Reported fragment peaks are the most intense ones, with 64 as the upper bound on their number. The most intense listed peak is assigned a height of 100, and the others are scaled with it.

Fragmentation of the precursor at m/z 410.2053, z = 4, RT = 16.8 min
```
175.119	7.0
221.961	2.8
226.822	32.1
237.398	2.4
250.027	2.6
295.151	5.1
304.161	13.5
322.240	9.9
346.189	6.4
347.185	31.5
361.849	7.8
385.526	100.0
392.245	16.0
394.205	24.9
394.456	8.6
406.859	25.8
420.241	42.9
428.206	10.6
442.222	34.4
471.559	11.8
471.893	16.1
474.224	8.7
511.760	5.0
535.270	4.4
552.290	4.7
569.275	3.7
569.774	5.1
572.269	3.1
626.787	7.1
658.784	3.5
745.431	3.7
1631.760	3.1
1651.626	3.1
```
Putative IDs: {"[TMTpro]-DDRPM[Oxidation]NREER": "high, 99%"}
PTMs: a TMTpro tag on the N-terminus and oxidation on M5 | Elemental formula: C58[13C]7H109N21[15N]2O24S | Precursor error: +0.5 ppm | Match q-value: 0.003 | Protein's organism: Bdellovibrio bacteriovorus | Observed mass: 1636.792 Da | Residues whose order the peaks leave open: P4-E8
Annotated peaks: y1 at 175.119; y2 at 304.161; b3++ at 346.189; a1 at 392.245; precursor-CH4SO++++ at 394.205; precursor-CH4SO++++ M+1 at 394.456; y9+++ at 406.859; b1 at 420.241; y7-CH4SO++ at 442.222; y7++ at 474.224; b2 at 535.270

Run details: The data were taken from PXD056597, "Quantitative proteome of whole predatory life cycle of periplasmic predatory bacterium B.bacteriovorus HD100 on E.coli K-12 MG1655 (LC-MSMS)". The sample was sourced from Bdellovibrio bacteriovorus HD100. Peptides were generated by digestion with trypsin. Acquisition instrument: Orbitrap Fusion Lumos.